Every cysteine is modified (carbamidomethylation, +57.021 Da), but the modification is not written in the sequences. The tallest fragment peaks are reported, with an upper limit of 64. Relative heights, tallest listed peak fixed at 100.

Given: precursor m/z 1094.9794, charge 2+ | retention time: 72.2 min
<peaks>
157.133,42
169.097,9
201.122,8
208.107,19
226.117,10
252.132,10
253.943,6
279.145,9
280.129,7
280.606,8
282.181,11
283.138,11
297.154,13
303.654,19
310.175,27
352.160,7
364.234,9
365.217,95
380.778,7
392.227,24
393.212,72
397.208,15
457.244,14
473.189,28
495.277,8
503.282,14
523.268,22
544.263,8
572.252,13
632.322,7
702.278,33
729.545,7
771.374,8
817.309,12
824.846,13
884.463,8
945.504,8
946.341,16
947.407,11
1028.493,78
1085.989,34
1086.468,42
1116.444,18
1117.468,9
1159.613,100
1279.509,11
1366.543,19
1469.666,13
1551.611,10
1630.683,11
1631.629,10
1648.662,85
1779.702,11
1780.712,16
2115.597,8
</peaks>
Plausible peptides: unidentified
Precursor neutral mass: 2187.944 Da

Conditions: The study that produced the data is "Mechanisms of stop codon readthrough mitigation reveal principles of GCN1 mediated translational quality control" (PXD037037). Organisms in this study: Caenorhabditis elegans and Homo sapiens. For digestion, trypsin was used. How were the spectra acquired? On Q Exactive HF, using HCD.